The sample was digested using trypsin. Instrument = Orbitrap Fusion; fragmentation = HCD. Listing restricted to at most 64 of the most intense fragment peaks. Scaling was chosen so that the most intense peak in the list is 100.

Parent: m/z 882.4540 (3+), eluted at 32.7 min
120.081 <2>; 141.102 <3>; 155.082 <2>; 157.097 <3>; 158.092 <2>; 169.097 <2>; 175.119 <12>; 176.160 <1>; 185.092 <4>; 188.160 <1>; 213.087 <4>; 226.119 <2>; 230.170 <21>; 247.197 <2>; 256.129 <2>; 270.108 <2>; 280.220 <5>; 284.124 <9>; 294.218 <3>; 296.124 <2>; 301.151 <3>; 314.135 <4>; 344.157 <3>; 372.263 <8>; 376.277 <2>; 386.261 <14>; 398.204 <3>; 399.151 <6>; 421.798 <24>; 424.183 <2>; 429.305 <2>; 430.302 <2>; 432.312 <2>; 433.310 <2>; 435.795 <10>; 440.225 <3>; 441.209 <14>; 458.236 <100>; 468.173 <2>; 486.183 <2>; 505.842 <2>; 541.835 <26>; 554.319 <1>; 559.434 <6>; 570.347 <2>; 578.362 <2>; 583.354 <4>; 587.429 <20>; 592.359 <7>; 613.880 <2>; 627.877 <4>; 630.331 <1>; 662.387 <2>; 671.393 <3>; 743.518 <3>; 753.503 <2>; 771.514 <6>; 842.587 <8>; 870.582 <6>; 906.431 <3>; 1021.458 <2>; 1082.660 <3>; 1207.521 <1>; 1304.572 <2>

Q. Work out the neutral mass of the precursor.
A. By the relation M = (m/z − 1.00728) × 3, M is 2644.340 Da.

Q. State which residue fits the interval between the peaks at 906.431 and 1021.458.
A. The spacing comes out at 115.027. That corresponds to aspartate (D), residue mass 115.027.

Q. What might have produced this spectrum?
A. [TMT6plex]-K[TMT6plex]PSVPDTASPADDSFVDPGER
Conf.: 0.99

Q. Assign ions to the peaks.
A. {"120.081": "immonium F", "141.102": "PA-28 internal", "155.082": "PG internal", "157.097": "PS-28 internal", "158.092": "y1-17", "169.097": "PA internal", "175.119": "y1", "185.092": "PS internal", "213.087": "PD internal", "230.170": "whole tag", "256.129": "ASP internal", "270.108": "DPG internal", "284.124": "PAD internal", "294.218": "b1^2+", "296.124": "PDT-18 internal", "314.135": "PDT internal", "344.157": "y3-17", "386.261": "b3^2+", "399.151": "PADD internal", "435.795": "b4^2+", "440.225": "y4-18", "441.209": "y4-17", "458.236": "y4", "486.183": "PADDS internal", "541.835": "b6^2+", "559.434": "a1", "583.354": "b7-18^2+", "587.429": "b1", "592.359": "b7^2+", "627.877": "b8^2+", "662.387": "b9-18^2+", "671.393": "b9^2+", "743.518": "a3", "753.503": "b3-18", "771.514": "b3", "842.587": "a4", "870.582": "b4", "906.431": "y8", "1021.458": "y9", "1082.660": "b6", "1207.521": "y11", "1304.572": "y12"}

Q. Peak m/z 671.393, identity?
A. m/z 671.393 is assigned as b9^2+, that is, the first 9 residues (KPSVPDTAS), charge 2+.

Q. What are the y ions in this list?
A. y1, y4, y8, y9, y11 and y12.

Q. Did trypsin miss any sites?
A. No missed cleavages.